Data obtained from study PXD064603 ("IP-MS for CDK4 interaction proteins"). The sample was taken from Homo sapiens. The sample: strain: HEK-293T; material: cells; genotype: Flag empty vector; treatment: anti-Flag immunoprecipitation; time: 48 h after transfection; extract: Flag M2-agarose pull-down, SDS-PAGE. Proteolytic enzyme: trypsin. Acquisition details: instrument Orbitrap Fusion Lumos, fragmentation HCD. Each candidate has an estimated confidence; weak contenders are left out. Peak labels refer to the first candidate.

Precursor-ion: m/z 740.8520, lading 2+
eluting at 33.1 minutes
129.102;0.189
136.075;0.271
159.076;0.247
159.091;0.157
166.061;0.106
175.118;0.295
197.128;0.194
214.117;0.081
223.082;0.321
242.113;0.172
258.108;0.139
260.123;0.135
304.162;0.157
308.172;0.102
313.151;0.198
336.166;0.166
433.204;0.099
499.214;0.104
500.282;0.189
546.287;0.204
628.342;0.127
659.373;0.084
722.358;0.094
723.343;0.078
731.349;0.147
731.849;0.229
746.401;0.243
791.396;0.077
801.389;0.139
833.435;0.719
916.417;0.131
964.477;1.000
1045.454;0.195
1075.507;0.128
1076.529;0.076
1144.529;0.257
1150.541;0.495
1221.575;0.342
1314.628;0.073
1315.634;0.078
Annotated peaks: {"964.48": "y(8)", "833.44": "y(7)", "1150.54": "y(9)", "1221.58": "y(10)", "175.12": "y(1)", "159.08": "b(2)", "746.40": "y(6)", "731.85": "parent-18^2", "546.29": "y(4)", "313.15": "b(4)-18", "242.11": "b(3)-18", "304.16": "y(2)", "258.11": "int. AE(+57.02)", "260.12": "b(3)", "499.21": "b(5)-18", "433.20": "y(3)", "659.37": "y(5)"}
Interpretation: TGTAE(+57.02)MSSILEER (prob. 90%)
Modifications: carbamidomethylation on E5 | Intensity explained: 59% | Backbone bonds with an ion: 11 of 12 | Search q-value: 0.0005 | From protein: ATP synthase F(1) complex subunit alpha, mitochondrial (ATP5F1A, P25705)